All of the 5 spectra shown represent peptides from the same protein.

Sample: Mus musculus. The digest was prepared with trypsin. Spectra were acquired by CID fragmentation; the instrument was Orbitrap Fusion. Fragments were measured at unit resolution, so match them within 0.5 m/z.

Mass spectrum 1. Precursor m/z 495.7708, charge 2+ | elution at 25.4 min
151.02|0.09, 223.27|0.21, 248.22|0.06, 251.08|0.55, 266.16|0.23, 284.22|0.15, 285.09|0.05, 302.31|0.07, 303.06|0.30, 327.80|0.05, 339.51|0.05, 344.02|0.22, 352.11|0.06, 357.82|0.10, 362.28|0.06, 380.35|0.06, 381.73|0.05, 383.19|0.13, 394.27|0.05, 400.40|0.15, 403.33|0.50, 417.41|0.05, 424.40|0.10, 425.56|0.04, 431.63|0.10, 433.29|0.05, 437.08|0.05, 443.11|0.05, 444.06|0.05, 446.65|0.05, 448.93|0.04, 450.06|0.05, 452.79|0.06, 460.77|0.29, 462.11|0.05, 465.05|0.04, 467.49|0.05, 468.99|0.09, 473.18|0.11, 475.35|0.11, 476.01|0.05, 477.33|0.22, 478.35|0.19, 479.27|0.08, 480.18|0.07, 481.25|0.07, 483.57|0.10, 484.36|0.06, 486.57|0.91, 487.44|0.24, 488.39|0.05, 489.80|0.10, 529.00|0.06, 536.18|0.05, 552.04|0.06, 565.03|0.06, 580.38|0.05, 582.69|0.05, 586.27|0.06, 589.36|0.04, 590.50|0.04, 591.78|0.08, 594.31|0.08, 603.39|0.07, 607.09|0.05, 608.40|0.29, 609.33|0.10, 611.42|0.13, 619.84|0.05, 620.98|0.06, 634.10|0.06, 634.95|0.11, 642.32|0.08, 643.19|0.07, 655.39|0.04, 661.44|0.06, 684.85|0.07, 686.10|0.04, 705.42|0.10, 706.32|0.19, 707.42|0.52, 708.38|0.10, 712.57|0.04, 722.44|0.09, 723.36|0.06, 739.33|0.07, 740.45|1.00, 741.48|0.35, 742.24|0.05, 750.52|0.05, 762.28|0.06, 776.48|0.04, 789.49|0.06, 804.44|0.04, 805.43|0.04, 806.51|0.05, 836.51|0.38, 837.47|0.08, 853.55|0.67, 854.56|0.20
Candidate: HLEDIVEK[Label:13C(6)15N(2)]
Confidence in the match: 99%
Interpreted peaks: y6 = 740.45, parent-H2O^2+ = 486.57, y7 = 853.55, b2 = 251.08, b6 = 707.42, b7 = 836.51, y6 M+1 = 741.48, b5 = 608.40, b4-H2O = 477.33, a2 = 223.27, y7 M+1 = 854.56, y2 = 284.22, y3 = 383.19, y5 = 611.42, b5 M+1 = 609.33, b6 M+1 = 708.38, y6-H2O = 722.44, b7 M+1 = 837.47, b3-H2O = 362.28

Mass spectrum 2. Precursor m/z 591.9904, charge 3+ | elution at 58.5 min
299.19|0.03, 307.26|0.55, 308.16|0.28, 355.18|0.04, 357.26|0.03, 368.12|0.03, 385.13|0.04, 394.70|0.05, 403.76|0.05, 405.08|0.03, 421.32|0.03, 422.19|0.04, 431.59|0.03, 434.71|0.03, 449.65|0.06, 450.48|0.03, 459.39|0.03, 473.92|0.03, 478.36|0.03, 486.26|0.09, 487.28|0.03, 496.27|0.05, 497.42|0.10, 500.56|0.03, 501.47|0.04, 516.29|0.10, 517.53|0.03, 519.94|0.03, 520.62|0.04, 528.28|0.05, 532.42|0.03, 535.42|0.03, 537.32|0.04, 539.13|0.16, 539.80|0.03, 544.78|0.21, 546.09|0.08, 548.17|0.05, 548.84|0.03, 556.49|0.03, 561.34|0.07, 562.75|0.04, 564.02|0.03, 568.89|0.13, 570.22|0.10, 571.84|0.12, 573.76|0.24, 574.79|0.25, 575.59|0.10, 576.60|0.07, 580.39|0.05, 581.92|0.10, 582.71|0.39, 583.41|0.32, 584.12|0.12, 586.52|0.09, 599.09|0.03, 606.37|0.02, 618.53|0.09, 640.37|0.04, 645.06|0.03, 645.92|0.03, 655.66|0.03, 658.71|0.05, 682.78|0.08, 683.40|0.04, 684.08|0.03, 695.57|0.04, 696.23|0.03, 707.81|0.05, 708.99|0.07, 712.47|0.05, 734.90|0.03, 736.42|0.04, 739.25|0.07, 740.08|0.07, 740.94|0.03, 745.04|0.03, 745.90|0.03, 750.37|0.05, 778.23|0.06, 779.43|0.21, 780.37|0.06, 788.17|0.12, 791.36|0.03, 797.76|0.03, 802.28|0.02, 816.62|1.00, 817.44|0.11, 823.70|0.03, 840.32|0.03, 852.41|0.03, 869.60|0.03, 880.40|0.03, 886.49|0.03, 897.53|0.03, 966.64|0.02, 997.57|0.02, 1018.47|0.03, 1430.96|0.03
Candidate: AAGPLESSGK[Label:13C(6)15N(2)]EEITQLK[Label:13C(6)15N(2)]
Confidence in the match: 99%
Interpreted peaks: y15^2+ = 816.62, b12^2+ = 582.71, y10^2+ = 574.79, b12-H2O^2+ = 573.76, y15^3+ = 544.78, y14^2+ = 788.17, y4 = 497.42, y11^2+ = 618.53

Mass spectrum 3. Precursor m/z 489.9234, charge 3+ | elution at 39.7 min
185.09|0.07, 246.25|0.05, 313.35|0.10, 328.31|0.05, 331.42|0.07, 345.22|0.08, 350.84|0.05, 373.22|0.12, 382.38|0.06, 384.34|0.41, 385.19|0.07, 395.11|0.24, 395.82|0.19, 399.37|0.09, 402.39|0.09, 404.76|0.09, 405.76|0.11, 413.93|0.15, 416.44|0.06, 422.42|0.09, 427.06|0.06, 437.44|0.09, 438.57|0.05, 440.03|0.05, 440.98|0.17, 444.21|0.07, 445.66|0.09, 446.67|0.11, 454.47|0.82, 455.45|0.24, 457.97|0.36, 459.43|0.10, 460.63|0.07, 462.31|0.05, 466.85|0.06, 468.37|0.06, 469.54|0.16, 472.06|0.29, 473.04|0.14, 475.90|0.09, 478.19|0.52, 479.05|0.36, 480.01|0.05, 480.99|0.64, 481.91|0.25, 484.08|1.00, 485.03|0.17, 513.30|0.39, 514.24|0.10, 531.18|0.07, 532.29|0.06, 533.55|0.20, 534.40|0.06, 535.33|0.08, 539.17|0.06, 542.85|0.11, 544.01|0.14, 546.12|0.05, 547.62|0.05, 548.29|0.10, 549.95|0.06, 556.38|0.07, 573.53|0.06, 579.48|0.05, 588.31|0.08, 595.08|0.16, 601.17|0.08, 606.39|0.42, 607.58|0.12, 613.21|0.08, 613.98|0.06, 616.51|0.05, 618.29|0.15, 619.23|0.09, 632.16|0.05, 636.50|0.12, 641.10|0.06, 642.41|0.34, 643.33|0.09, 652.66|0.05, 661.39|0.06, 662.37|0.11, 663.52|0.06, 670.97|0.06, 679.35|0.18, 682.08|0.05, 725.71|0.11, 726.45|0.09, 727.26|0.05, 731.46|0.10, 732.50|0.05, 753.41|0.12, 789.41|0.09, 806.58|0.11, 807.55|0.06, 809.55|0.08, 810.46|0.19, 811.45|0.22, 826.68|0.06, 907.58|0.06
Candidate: QK[Label:13C(6)15N(2)]LTAEFEEAQR[Label:13C(6)15N(4)]
Confidence in the match: 99%
Interpreted peaks: parent-H2O^3+ = 484.08, b8^2+ = 478.19, y3 = 384.34, y4 = 513.30, y5 or b11^2+ = 642.41, y6^2+ = 395.11, b6 = 679.35, b7^2+ = 413.93, b9^2+ = 542.85, y2 = 313.35, y4 M+1 = 514.24, y6 = 789.41, y1 = 185.09, y3 M+1 = 385.19

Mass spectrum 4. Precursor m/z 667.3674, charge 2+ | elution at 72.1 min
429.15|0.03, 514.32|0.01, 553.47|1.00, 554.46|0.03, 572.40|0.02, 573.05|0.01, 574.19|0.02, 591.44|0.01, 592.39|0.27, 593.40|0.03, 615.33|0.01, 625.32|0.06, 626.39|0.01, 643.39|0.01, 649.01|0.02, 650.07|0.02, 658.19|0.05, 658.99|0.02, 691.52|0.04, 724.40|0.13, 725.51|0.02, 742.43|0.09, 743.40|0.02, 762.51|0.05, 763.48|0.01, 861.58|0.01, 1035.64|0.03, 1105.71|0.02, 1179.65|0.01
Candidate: EVPM[Oxidation]VAVPPVGSK[Label:13C(6)15N(2)]
Confidence in the match: 99%
Interpreted peaks: y11^2+ = 553.47, y6 = 592.39, b7-H2O = 724.40, b7 = 742.43, b6-H2O = 625.32, y8 = 762.51, y7 = 691.52, y6 M+1 = 593.40, b10 = 1035.64, b7-H2O M+1 = 725.51, b7 M+1 = 743.40, b12 = 1179.65, b6-H2O M+1 = 626.39, b6 = 643.39, y8 M+1 = 763.48

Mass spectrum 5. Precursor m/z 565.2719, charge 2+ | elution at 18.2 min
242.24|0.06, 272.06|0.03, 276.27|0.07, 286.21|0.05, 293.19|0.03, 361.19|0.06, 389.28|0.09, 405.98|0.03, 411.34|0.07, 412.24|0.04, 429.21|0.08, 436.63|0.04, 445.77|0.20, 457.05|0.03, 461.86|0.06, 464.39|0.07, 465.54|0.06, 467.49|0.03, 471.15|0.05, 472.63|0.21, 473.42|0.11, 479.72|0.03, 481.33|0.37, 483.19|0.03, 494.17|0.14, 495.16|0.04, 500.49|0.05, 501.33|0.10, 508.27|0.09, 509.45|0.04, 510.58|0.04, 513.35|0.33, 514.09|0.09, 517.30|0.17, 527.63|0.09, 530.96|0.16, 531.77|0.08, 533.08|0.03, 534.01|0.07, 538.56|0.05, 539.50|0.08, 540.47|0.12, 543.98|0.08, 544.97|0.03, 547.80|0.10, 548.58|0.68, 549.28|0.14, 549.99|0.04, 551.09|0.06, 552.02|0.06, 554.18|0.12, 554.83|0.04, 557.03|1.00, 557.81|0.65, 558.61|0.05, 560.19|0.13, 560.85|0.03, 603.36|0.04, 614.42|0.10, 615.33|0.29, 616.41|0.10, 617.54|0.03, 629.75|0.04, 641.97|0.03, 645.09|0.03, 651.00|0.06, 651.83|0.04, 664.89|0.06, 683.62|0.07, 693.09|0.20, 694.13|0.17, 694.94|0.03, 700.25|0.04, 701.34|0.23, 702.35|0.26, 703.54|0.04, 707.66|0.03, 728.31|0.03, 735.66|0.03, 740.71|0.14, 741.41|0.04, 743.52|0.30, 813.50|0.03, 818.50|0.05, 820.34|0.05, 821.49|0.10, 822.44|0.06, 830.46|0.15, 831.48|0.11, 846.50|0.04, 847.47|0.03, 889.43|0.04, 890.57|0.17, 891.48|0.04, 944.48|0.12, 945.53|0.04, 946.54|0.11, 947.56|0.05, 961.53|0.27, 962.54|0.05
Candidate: GELESSDQVR[Label:13C(6)15N(4)]
Confidence in the match: 99%
Interpreted peaks: y6 = 701.34, y7 = 830.46, y5 = 614.42, b4 = 429.21, b7-H2O = 700.25, b6 = 603.36, a3 = 272.06

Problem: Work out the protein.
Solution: Ribosome-binding protein 1 (Rrbp1, Q99PL5).